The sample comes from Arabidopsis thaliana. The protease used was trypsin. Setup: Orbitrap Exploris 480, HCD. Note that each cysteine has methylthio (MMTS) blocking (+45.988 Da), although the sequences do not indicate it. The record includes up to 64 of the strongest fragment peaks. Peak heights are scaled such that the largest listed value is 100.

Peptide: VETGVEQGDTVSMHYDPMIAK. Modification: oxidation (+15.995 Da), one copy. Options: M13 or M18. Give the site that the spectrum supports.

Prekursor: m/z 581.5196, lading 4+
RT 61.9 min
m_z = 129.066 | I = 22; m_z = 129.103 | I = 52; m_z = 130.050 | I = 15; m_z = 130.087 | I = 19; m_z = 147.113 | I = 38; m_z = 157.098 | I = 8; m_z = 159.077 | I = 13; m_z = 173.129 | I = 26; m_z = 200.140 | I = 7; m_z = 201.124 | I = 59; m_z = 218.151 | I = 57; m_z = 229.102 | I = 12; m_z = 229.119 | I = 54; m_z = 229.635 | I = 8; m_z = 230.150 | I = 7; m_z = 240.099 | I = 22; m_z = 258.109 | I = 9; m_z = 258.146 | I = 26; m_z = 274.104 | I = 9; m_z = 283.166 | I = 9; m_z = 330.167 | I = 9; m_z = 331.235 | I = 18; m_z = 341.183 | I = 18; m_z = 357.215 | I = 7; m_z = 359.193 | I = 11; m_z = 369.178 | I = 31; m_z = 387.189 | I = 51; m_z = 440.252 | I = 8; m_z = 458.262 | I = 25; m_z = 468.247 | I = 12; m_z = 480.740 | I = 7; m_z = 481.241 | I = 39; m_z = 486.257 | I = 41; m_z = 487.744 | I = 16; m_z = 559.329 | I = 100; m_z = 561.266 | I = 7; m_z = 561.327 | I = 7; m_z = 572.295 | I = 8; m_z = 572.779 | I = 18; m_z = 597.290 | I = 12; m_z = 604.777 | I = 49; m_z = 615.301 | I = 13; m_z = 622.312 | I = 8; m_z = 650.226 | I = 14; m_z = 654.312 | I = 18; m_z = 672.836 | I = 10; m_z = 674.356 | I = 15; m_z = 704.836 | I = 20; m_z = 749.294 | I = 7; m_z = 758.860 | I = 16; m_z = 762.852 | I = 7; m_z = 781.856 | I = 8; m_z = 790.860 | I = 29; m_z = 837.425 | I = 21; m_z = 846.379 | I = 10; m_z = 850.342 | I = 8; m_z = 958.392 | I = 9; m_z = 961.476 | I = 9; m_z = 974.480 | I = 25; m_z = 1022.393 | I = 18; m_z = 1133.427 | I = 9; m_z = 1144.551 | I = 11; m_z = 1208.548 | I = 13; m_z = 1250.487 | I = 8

y5 at 559.329, y7 at 837.425 and y8 at 974.480 can be matched with the modification on M13, but not with it on M18. Assigned site M13: VETGVEQGDTVSM[Oxidation]HYDPMIAK.

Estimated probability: 99%
Fragment annotation: y1-H2O (129.103) | y1-NH3 (130.087) | y1 (147.113) | internal-GV (157.098) | internal-TG (159.077) | y2-H2O (200.140) | a2 (201.124) | y2 (218.151) | internal-PM (229.102) | b2 (229.119) | internal-EQ-H2O (240.099) | internal-EQ (258.109) | internal-TGV (258.146) | internal-GDT (274.104) | b3 (330.167) | y3 (331.235) | a4 (359.193) | b4-H2O (369.178) | b4 (387.189) | a5 (458.262) | b5-H2O (468.247) | b5 (486.257) | y8++ (487.744) | y5 (559.329) | y9++ (561.266) | y10-CH4SO++ (572.779) | b6-H2O (597.290) | y10++ (604.777) | b6 (615.301) | y11-CH4SO++ (622.312) | y11++ (654.312) | y12-CH4SO++ (672.836) | y6 (674.356) | y12++ (704.836) | y14-CH4SO++ (758.860) | y14-H2O++ (781.856) | y14++ (790.860) | y7 (837.425) | y15-NH3++ (846.379) | y8 (974.480) | y10-CH4SO (1144.551) | y10 (1208.548)